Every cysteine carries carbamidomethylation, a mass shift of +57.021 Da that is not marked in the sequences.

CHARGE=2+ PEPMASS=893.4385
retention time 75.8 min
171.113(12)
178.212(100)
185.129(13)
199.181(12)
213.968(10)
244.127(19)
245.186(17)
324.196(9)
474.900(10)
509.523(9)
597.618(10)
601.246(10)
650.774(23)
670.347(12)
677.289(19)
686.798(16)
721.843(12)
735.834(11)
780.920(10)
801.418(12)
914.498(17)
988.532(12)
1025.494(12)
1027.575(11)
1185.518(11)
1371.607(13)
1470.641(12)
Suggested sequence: GLADKQGPEECDAVALL - confident, 99%
Backbone bonds with an ion: 8 of 16
Protein match: Uncharacterized protein CXorf38 (CXorf38, Q8TB03)
Position in protein: 123-139
Neutral mass: 1784.862 Da
Residues the ladder does not order: G1-L2, A3-G7, P8-E10
Identified fragments:
- 650.774: b12 2+
- 677.289: b13-H2O 2+
- 245.186: y2
- 1371.607: b13
- 171.113: b2
- 1470.641: b14
- 1025.494: b10
- 670.347: b7
- 1185.518: b11
- 735.834: b14 2+

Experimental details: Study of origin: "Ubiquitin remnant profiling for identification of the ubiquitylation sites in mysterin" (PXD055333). Sample organism: Homo sapiens. Experimental condition: strain: HEK293T; material: cells; genotype: mysterin wild type overexpression; extract: K-ε-GG ubiquitin remnant peptide enrichment. Cleavage enzyme: trypsin. Fragmentation: HCD; instrument: Orbitrap Fusion Lumos.